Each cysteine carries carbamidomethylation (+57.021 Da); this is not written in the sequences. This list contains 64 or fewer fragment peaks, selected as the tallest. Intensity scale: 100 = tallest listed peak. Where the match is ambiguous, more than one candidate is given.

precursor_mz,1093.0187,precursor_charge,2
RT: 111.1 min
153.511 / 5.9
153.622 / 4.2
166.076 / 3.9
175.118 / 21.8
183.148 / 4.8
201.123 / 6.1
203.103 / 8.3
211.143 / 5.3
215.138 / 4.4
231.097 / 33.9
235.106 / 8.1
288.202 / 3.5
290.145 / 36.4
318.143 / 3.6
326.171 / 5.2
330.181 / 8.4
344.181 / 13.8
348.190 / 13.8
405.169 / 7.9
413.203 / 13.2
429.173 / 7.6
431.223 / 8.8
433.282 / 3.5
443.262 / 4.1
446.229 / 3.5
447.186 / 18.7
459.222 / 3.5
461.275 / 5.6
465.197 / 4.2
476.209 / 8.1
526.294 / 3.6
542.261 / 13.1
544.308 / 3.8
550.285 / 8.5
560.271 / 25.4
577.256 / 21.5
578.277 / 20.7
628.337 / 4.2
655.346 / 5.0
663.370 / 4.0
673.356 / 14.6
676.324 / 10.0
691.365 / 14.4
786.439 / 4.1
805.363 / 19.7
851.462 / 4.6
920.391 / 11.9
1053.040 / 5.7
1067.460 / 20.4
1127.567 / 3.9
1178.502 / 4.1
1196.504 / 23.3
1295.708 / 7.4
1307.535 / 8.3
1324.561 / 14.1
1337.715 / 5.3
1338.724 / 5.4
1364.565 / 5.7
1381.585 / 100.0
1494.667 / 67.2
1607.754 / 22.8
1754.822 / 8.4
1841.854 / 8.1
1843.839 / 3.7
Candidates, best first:
1. TEISFILGQEFDEVTADDR (prob. 0.99)
PTMs: none | Chemical formula: C95H145N23O36 | Mass error: +0.3 ppm | Explained intensity: 80% | Backbone bonds with an ion: 17 of 18 | Protein: Fatty acid-binding protein, adipocyte (FABP4, P15090) | Taxon: Homo sapiens | Termini: one end was not made by the enzyme | Order not fixed by the main ion series: T1-E2
Fragment annotation:
175.118,y1
290.145,y2
405.169,y3
476.209,y4
577.256,y5
676.324,y6
805.363,y7
920.391,y8
1067.460,y9
1196.504,y10
1324.561,y11
1381.585,y12
1494.667,y13
1607.754,y14
1754.822,y15
1841.854,y16
231.097,b2
344.181,b3
578.277,b5
691.365,b6
1178.502,y10-18
1307.535,y11-17
1364.565,y12-17
326.171,b3-18
413.203,b4-18
560.271,b5-18
673.356,b6-18
786.439,b7-18
203.103,a2
550.285,a5
663.370,a6
201.123,internal IS
235.106,internal SF
330.181,internal ISF-18
348.190,internal ISF
461.275,internal ISFI

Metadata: Material from Homo sapiens was analysed. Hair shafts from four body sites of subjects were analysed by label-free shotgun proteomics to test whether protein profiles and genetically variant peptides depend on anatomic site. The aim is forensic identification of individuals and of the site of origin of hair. Digest: trypsin. Setup: Q Exactive, HCD.